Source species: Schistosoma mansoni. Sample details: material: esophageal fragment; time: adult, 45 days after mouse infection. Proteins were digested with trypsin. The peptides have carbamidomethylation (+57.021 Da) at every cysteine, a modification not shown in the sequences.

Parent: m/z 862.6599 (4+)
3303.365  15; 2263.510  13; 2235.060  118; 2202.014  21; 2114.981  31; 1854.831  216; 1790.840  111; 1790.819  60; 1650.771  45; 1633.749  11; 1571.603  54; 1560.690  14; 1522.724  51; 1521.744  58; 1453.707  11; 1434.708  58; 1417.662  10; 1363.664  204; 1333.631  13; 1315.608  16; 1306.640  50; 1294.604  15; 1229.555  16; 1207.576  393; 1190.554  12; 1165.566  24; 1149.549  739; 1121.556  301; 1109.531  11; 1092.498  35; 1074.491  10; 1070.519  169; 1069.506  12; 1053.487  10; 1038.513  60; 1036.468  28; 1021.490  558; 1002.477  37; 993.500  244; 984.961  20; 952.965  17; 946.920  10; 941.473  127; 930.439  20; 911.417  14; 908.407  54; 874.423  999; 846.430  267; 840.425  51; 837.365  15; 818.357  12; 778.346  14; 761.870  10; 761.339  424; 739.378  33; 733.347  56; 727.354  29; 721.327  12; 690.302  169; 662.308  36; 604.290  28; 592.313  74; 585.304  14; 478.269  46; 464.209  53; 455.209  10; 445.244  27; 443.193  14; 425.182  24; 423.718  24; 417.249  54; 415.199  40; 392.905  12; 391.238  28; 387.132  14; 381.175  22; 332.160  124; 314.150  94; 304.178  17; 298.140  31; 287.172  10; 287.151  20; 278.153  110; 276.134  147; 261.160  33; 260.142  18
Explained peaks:
| m/z | ion |
|---|---|
| 260.142 | y2-H2O |
| 261.160 | int LF |
| 276.134 | int FQ |
| 278.153 | y2 |
| 287.151 | b2-NH3 |
| 298.140 | int PEA |
| 304.178 | b2 |
| 314.150 | int PSF-H2O |
| 332.160 | int PSF |
| 381.175 | b6²⁺ |
| 387.132 | int CPE |
| 391.238 | y3 |
| 445.244 | int PSFL |
| 464.209 | b3 |
| 478.269 | y4 |
| 592.313 | y5 |
| 604.290 | y10²⁺ |
| 662.308 | a5 |
| 690.302 | b5 |
| 733.347 | a6 |
| 739.378 | y6 |
| 761.339 | b6 |
| 840.425 | y7 |
| 846.430 | a7 |
| 874.423 | b7 |
| 941.473 | y8 |
| 993.500 | a8 |
| 1021.490 | b8 |
| 1053.487 | y9-NH3 |
| 1070.519 | y9 |
| 1092.498 | y20-H2O²⁺ |
| 1121.556 | a9 |
| 1149.549 | b9 |
| 1190.554 | y10-NH3 |
| 1207.576 | y10 |
| 1306.640 | y11 |
| 1315.608 | b11-H2O |
| 1333.631 | b11 |
| 1363.664 | y12 |
| 1417.662 | y13-NH3 |
| 1434.708 | y13 |
| 1521.744 | y14 |
| 1633.749 | y15-NH3 |
| 1650.771 | y15 |
| 1790.840 | y17-CH4SO |
| 1854.831 | y17 |
| 2114.981 | y19 |
| 2202.014 | y20 |
| 2235.060 | y21-CH4SO |
ID: FRCPEALFQPSFLGM[Oxidation]ESAGVHETTFNSIMK (prob. 99%)
Mods: oxidation on M15 | Molecular formula: C153H231N39O46S3 | Monoisotopic mass: 3446.6098 Da | Bonds covered: 24 of 29 | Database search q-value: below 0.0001 | Organism: Schistosoma mansoni | Measured neutral mass: 3446.610 Da | Order not shown by the fragments: F1-R2, P4-E5, F12-L13, G14-M15, M29-K30